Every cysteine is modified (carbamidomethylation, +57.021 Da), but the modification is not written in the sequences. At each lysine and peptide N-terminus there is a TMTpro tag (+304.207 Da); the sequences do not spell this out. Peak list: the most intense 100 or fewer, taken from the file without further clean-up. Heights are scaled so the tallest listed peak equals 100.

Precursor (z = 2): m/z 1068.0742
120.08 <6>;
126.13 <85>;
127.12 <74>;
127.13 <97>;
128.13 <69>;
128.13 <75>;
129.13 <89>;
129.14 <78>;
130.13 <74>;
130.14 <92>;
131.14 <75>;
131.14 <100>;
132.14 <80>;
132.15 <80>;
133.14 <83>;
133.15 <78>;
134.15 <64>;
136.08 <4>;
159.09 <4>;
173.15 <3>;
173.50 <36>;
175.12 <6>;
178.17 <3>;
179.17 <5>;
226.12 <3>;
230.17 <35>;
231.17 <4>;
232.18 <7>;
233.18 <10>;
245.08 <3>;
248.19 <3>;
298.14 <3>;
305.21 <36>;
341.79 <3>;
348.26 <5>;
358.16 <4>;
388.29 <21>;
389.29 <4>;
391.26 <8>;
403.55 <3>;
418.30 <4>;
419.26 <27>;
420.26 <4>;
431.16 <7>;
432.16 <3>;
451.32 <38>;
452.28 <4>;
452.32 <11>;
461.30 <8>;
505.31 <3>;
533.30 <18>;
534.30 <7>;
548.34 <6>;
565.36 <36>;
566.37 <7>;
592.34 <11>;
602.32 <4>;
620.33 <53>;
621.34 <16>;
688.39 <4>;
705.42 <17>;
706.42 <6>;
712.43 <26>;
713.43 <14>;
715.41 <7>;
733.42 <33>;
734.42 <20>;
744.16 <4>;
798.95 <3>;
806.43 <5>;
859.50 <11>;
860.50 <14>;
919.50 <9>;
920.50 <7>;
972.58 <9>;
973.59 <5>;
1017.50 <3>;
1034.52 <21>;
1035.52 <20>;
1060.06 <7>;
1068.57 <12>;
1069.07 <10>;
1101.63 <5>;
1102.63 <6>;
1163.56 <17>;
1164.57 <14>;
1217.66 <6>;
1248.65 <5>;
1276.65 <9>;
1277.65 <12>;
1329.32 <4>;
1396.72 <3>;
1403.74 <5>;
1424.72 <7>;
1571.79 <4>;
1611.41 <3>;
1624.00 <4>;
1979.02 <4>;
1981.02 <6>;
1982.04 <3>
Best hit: NNSIWDELFFNK
Conf.: confident, 99%
Calculated mass: 2134.1344 Da
Precursor error: -0.3 ppm
Explained intensity: 87%
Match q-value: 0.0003
Protein: Long-chain-fatty-acid--CoA ligase 6 (Acsl6, P33124)
Residues: 408-419
Protein's organism: Rattus norvegicus
Observed mass: 2134.134 Da
Order not fixed by the main ion series: none
Marked peaks:
- imm. F, 120.08
- reporter ion, 126.13
- reporter ion, 127.12
- reporter ion, 127.13
- reporter ion, 128.13
- reporter ion, 128.13
- reporter ion, 129.13
- reporter ion, 129.14
- reporter ion, 130.13
- reporter ion, 130.14
- reporter ion, 131.14
- reporter ion, 131.14
- reporter ion, 132.14
- reporter ion, 132.15
- reporter ion, 133.14
- reporter ion, 133.15
- reporter ion, 134.15
- imm. W, 159.09
- int(DE), 245.08
- intact tag, 305.21
- int(DEL), 358.16
- a(1), 391.26
- b(1), 419.26
- b(1) M+1, 420.26
- int(WDE), 431.16
- int(WDE) M+1, 432.16
- y(1), 451.32
- y(1) M+1, 452.32
- a(2), 505.31
- b(2), 533.30
- b(2) M+1, 534.30
- y(2)-17, 548.34
- y(2), 565.36
- y(2) M+1, 566.37
- a(3), 592.34
- b(3)-18, 602.32
- b(3), 620.33
- b(3) M+1, 621.34
- a(4), 705.42
- a(4) M+1, 706.42
- y(3), 712.43
- y(3) M+1, 713.43
- b(4)-18, 715.41
- b(4), 733.42
- b(4) M+1, 734.42
- y(4), 859.50
- b(5), 919.50
- b(5) M+1, 920.50
- y(5), 972.58
- y(5) M+1, 973.59
- b(6)-17, 1017.50
- b(6), 1034.52
- b(6) M+1, 1035.52
- y(6), 1101.63
- y(6) M+1, 1102.63
- b(7), 1163.56
- b(7) M+1, 1164.57
- a(8), 1248.65
- b(8), 1276.65
- b(8) M+1, 1277.65

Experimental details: Sample source (organism): Rattus norvegicus. Peptides were produced with trypsin as the protease. Fragment spectra were generated by HCD and measured on Orbitrap Fusion.